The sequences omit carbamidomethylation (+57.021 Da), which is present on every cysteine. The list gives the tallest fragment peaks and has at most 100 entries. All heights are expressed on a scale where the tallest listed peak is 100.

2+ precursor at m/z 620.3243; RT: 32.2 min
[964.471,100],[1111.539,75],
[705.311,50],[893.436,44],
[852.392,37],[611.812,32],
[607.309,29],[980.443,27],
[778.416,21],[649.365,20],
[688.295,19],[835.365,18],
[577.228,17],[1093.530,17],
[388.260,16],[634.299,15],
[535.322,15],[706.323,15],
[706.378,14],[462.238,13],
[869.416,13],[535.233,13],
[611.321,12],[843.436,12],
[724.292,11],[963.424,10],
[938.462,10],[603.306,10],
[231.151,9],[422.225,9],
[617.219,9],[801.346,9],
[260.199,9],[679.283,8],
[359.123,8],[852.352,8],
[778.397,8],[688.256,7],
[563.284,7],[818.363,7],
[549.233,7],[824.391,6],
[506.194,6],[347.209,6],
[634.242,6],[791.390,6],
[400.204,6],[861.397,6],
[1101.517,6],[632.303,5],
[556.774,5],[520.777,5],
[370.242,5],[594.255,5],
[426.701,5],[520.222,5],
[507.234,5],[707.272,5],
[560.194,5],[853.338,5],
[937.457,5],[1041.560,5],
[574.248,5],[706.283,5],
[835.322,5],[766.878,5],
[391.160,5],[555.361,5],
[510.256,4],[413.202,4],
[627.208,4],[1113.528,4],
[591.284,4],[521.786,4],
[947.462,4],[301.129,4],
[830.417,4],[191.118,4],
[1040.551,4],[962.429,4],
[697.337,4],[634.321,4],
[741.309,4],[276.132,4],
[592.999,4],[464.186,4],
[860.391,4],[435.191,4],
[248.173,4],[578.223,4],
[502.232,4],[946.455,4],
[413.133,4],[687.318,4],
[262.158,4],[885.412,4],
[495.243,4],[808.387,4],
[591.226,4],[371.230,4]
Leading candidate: KFADENFQLK (probable) or KFADENFQIK (unlikely)
The sequence fits with Ile and with Leu.
Mods: none
Annotation under the best match: [(248.173, "a_2"), (260.199, "y_2"), (276.132, "internal FQ"), (347.209, "b_3"), (359.123, "internal DEN"), (371.230, "y_3-17"), (388.260, "y_3"), (391.160, "internal ENF"), (426.701, "b_7^2+"), (462.238, "b_4"), (535.322, "y_4"), (563.284, "a_5"), (574.248, "b_5-17"), (591.284, "b_5"), (611.321, "p-18^2+"), (611.812, "p-17^2+"), (649.365, "y_5"), (687.318, "b_6-18"), (688.295, "b_6-17"), (705.311, "b_6"), (778.416, "y_6"), (824.391, "a_7"), (835.365, "b_7-17"), (852.392, "b_7"), (893.436, "y_7"), (946.455, "y_8-18"), (947.462, "y_8-17"), (962.429, "b_8-18"), (963.424, "b_8-17"), (964.471, "y_8"), (980.443, "b_8"), (1093.530, "b_9"), (1111.539, "y_9")]

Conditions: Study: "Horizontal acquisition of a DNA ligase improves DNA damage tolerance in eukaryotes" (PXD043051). Taxonomy: Adineta vaga. The sample: material: whole animal soluble protein extract. Protease for the digest: trypsin. Instrument of acquisition: timsTOF Pro.